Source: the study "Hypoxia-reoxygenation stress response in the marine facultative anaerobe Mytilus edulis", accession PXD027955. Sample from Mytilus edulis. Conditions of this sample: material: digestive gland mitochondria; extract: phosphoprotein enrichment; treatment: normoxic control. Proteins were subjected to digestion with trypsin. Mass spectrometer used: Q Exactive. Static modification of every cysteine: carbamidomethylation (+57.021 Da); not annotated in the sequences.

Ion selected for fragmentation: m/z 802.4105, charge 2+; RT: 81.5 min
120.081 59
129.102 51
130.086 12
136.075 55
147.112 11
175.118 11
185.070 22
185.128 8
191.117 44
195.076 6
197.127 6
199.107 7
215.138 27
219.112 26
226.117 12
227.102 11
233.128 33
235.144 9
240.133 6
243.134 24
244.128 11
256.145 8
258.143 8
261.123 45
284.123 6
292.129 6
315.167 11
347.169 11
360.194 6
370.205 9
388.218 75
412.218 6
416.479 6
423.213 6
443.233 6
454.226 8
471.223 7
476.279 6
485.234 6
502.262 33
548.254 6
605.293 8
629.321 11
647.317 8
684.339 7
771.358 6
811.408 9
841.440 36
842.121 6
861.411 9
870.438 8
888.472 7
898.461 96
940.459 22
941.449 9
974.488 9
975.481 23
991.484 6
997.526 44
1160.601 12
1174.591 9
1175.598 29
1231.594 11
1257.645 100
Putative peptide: AFQPYVGPELNPGSK
Assignment confidence: 0.99
Calculated mass: 1602.8042 Da; Mass error: +1.4 ppm; Share of listed intensity explained: 72%; Cleavages seen: 9 of 14; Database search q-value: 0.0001; Species: Mytilus edulis; Measured neutral mass: 1602.806 Da
Labelled peaks: 147.112 (y(1) +K), 388.218 (y(4) +PGS), 502.262 (y(5) +N), 841.440 (y(8) +PEL), 898.461 (y(9) +G), 997.526 (y(10) +V), 1160.601 (y(11) +Y), 1257.645 (y(12) +P), 629.321 (y(12)^2), 219.112 (b(2) +AF), 347.169 (b(3) +Q), 129.102 (y(1)-H2O), 130.086 (y(1)-NH3), 370.205 (y(4)-H2O), 485.234 (y(5)-NH3), 412.218 (y(8)-H2O^2), 191.117 (a(2)), 199.107 (int(PE-CO)), 215.138 (int(EL-CO)), 226.117 (int(QP)), 227.102 (int(PE)), 233.128 (int(PY-CO)), 243.134 (int(EL)), 261.123 (int(PY)), 284.123 (int(GPE)), 360.194 (int(PYV)), 454.226 (int(PELN)), 120.081 (immonium F), 136.075 (immonium Y)